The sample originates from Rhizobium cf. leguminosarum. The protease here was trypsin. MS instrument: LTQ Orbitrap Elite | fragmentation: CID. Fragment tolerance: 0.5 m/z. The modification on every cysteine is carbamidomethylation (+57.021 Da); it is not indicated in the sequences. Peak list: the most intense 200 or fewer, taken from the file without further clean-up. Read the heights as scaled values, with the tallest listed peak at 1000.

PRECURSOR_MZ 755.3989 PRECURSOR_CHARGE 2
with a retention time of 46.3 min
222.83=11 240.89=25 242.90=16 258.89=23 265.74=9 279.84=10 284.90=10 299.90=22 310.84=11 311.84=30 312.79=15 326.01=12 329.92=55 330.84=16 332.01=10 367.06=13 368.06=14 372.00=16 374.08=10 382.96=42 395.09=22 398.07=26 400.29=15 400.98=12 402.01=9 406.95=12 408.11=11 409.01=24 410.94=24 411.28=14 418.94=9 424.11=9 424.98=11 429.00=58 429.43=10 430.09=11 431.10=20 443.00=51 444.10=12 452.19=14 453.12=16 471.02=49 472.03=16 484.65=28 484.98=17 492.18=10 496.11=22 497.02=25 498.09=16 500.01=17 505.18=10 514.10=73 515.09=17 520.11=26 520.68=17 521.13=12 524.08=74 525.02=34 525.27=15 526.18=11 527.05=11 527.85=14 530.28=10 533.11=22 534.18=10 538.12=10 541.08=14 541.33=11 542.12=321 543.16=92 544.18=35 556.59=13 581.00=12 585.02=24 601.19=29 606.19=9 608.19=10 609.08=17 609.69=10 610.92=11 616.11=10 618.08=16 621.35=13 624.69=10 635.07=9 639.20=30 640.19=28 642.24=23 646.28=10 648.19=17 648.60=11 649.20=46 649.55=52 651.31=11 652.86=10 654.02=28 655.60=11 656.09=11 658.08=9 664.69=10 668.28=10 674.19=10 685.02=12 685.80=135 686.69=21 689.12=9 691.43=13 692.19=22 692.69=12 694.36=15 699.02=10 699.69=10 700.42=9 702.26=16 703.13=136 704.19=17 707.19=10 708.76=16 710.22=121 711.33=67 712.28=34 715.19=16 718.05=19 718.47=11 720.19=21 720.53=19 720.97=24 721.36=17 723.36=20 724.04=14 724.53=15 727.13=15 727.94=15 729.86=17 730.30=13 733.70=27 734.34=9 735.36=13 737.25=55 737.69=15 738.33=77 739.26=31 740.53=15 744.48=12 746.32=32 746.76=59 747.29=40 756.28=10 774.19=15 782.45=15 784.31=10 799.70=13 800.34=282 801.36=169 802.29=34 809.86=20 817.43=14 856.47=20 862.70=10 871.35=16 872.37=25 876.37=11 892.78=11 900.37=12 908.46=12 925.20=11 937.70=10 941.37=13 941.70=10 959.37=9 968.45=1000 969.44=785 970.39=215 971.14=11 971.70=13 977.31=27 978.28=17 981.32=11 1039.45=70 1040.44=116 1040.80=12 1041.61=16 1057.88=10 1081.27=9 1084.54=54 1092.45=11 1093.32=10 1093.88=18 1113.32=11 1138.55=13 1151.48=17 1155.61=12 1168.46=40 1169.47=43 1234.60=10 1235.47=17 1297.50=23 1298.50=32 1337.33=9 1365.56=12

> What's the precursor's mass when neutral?
Neutral mass = 2 × (m/z − 1.00728) = 1508.783 Da.

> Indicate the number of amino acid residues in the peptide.
Residue count: 15.

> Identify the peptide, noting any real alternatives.
VIEEAPAPGLDAATR
Estimated confidence: almost certain

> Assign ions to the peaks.
968.45 [y_10], 969.44 [y_10 iso1], 542.12 [b_5], 800.34 [y_8], 801.36 [y_8 iso1], 703.13 [y_7], 710.22 [b_7], 543.16 [b_5 iso1], 524.08 [b_5-H2O], 514.10 [a_5], 1039.45 [y_11], 711.33 [b_7 iso1], 443.00 [a_4], 471.02 [b_4], 649.20 [y_13(2+)], 1168.46 [y_12], 525.02 [b_5-H2O iso1], 639.20 [b_6], 484.65 [y_10(2+)], 977.31 [b_10], 1297.50 [y_13], 533.11 [y_5], 692.19 [b_7-H2O], 978.28 [b_10 iso1], 704.19 [y_7 iso1], 472.03 [b_4 iso1], 534.18 [y_5 iso1]

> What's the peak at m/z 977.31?
Peak m/z 977.31 -> b_10: the first 10 residues (VIEEAPAPGL), charge 1+.

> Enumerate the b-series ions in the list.
b4, b5, b6, b7 and b10.